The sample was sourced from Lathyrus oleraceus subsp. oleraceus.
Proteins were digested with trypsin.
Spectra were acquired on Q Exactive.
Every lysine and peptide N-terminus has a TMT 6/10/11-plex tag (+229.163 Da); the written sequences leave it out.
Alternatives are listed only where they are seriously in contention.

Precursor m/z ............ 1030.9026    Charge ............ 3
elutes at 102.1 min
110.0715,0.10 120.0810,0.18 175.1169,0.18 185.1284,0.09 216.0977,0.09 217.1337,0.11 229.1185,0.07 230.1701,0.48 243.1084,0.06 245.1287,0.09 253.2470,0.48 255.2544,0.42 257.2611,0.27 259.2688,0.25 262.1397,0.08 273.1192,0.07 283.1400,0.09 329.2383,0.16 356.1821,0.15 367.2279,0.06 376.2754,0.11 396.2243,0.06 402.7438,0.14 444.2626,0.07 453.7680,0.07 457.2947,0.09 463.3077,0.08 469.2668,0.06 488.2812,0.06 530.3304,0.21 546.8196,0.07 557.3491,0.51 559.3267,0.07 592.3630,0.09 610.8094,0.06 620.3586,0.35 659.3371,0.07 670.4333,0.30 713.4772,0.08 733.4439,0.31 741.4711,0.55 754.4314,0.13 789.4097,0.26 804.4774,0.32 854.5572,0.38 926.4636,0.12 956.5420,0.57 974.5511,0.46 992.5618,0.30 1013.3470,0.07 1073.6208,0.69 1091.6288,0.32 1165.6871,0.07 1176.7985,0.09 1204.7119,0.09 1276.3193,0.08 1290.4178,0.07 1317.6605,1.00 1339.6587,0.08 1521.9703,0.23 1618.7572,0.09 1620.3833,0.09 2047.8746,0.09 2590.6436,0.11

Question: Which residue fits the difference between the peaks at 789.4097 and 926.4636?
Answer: Subtraction gives 137.0539, which matches the residue mass of histidine (H) (137.0589).

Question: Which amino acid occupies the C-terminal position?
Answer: Arginine, i.e. R.

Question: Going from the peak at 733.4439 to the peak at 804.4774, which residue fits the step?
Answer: The gap is 71.0335, which matches alanine (A), residue mass 71.0371.

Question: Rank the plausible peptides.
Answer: INYLATSVIALSQGIPFFHSGDEILR
Probability correct: 99%
Other candidates: nothing close

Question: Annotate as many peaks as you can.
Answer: 175.1169 y1, 530.3304 y4, 789.4097 y7, 926.4636 y8, 610.8094 y10 2+, 1317.6605 y11, 659.3371 y11 2+, 457.2947 b2, 620.3586 b3, 733.4439 b4, 804.4774 b5, 992.5618 b7, 1091.6288 b8, 1204.7119 b9, 974.5511 b7-H2O, 1073.6208 b8-H2O, 592.3630 a3, 185.1284 internal-LA, 216.0977 internal-SQ, 217.1337 internal-PF-CO, 245.1287 internal-PF, 273.1192 internal-SQG, 396.2243 internal-QGIP, 110.0715 imm(H), 120.0810 imm(F), 230.1701 intact tag

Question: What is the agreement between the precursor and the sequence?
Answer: That is an error of +3.5 ppm, since the calculated m/z is 1030.8990.

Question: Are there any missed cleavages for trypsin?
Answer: No.

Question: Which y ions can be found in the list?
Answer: y1, y4, y7, y8, y10 and y11.

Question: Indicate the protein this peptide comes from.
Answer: Pullulanase 1 (KIW84_064685, A0A9D4WD95, Pisum sativum), residues 732 to 757.